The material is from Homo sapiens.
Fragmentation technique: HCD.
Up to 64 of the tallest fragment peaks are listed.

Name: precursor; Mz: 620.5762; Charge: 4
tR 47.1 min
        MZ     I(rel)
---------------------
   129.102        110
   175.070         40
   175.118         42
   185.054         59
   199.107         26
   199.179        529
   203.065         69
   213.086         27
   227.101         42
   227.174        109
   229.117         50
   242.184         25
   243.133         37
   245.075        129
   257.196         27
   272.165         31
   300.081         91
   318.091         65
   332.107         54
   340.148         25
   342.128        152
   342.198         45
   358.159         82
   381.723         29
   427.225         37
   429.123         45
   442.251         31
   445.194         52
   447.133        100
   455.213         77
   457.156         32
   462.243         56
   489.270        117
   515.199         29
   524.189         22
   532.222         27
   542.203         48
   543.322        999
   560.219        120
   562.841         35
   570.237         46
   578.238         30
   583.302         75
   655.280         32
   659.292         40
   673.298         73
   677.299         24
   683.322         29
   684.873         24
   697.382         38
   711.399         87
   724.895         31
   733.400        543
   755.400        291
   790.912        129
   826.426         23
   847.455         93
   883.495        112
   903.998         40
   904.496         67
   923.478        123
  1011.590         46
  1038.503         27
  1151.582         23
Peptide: LIDSDELLDPEDLKKPDPASLR
ID confidence: 99%
Formula: C108H179N27O39
Calculated mass: 2478.2853 Da
Mass error: -3.9 ppm
Source protein: Anamorsin (CIAPIN1, Q6FI81)
Taxon: Homo sapiens
Fragment annotation: 175.070 = internal-DS-CO, 175.118 = y1+, 185.054 = internal-DS-H2O, 199.107 = internal-PE-CO, 199.179 = a2+, 203.065 = internal-DS, 213.086 = internal-DP, 227.101 = internal-PE, 227.174 = b2+, 229.117 = internal-ID, 242.184 = internal-LK, 243.133 = internal-EL, 245.075 = internal-DE, 257.196 = internal-KK, 272.165 = y5++, 300.081 = internal-DSD-H2O, 318.091 = internal-DSD, 332.107 = internal-SDE, 340.148 = internal-DEL-H2O, 342.128 = internal-DPE, 342.198 = b3+, 358.159 = internal-DEL, 442.251 = y8++, 447.133 = internal-DSDE, 455.213 = internal-LDPE, 457.156 = internal-DPED, 489.270 = y13+++, 543.322 = y5+, 562.841 = y10++, 583.302 = internal-PEDLK, 673.298 = b6+, 684.873 = y12++, 711.399 = internal-PEDLKK, 733.400 = y13++, 755.400 = y7+, 790.912 = y14++, 847.455 = y15++, 883.495 = y8+, 903.998 = y16++, 904.496 = y16++ isotope, 1011.590 = y9+